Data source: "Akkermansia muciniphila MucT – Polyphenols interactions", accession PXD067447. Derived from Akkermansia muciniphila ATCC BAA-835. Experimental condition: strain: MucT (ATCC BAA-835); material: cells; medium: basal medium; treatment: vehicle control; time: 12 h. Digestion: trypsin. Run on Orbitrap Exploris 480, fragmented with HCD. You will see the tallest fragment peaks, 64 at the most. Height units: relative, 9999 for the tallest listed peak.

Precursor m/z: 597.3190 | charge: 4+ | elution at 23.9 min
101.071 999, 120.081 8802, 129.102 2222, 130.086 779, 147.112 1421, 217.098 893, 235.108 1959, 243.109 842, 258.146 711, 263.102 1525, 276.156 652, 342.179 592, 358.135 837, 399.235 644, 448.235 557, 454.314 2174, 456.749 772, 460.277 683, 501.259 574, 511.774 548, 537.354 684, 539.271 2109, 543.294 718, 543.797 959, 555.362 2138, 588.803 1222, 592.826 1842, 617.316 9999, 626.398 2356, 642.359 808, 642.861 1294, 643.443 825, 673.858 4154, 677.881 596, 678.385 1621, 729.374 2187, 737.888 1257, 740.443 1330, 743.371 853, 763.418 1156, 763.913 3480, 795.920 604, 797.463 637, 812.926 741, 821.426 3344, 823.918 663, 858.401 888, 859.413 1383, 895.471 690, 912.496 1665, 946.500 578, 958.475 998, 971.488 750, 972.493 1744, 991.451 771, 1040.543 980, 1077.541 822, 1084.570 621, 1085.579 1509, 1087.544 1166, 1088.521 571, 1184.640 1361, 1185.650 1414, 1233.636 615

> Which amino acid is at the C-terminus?
Residue: lysine (K).

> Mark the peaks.
147.112: y1 +K | 276.156: y2 +E | 460.277: y4 +AL | 946.500: y8 | 1077.541: y9 +M | 539.271: y9++ | 588.803: y10++ +V | 1233.636: y11 +G | 617.316: y11++ | 673.858: y12++ +L | 737.888: y13++ +Q | 823.918: y15++ +GD | 454.314: b4 | 555.362: b5 +T | 626.398: b6 +A | 740.443: b7 +N | 797.463: b8 +G | 399.235: b8++ | 912.496: b9 +D | 456.749: b9++ | 1040.543: b10 +Q | 129.102: y1-H2O | 130.086: y1-NH3 | 258.146: y2-H2O | 729.374: y13-NH3++ | 120.081: b2-NH3++ | 537.354: b5-H2O | 895.471: b9-NH3 | 448.235: b9-NH3++ | 511.774: b10-H2O++ | 243.109: ANG internal | 358.135: ANGD internal | 101.071: Imm-Q

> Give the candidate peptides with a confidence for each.
VRVVTANGDQLGVMNTRDALEK
How sure: 99%
Could also be: none in contention

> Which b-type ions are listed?
b4, b5, b6, b7, b8, b9 and b10.

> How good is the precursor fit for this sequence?
m/z (calc) = 597.3181; error = +1.4 ppm.

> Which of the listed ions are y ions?
y1, y2, y4, y8, y9, y10, y11, y12, y13 and y15.

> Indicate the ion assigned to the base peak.
m/z 617.316 is y11++: the last 11 residues (GVMNTRDALEK), charge 2+.